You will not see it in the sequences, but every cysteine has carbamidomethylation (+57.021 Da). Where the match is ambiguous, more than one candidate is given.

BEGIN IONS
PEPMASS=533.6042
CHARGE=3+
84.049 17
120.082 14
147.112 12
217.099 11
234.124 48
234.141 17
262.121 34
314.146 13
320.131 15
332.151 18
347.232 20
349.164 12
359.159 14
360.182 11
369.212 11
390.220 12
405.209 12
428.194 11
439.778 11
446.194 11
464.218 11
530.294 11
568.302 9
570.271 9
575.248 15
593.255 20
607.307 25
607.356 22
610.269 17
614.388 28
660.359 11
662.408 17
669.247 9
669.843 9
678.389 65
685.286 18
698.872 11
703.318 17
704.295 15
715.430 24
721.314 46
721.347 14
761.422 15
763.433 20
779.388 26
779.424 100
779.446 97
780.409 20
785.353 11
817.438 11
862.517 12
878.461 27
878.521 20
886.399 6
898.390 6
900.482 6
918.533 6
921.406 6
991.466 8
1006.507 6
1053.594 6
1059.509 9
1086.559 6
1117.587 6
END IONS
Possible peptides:
1) NFTTEQVTAM(+15.99)LLSK, probability 99%
PTMs: oxidation on M10 | Theoretical neutral mass: 1597.8022 Da | Share of listed intensity explained: 48% | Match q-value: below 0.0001 | Organism: Homo sapiens | Order not fixed by the main ion series: N1-F2, M10-L11
What each peak is:
m/z 147.112: y1 +K
m/z 234.141: y2 +S
m/z 347.232: y3 +L
m/z 607.356: y5 +M(+15.99)L
m/z 678.389: y6 +A
m/z 779.424: y7 +T
m/z 390.220: y7++
m/z 568.302: y10++ +EQV
m/z 262.121: b2 +NF
m/z 464.218: b4 +TT
m/z 593.255: b5 +E
m/z 721.314: b6 +Q
m/z 614.388: y6-CH4SO
m/z 715.430: y7-CH4SO
m/z 761.422: y7-H2O
m/z 1117.587: y10-H2O
m/z 660.359: y12-H2O++
m/z 575.248: b5-H2O
m/z 703.318: b6-H2O
m/z 704.295: b6-NH3
m/z 234.124: a2
m/z 120.082: imm. F

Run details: The sample was taken from Homo sapiens. Experimental condition: strain: 201B7 induced pluripotent stem cell line (passage 32); material: cell lysate tryptic digest. Protease for the digest: trypsin. The mass spectrometer used for acquisition was TripleTOF 5600.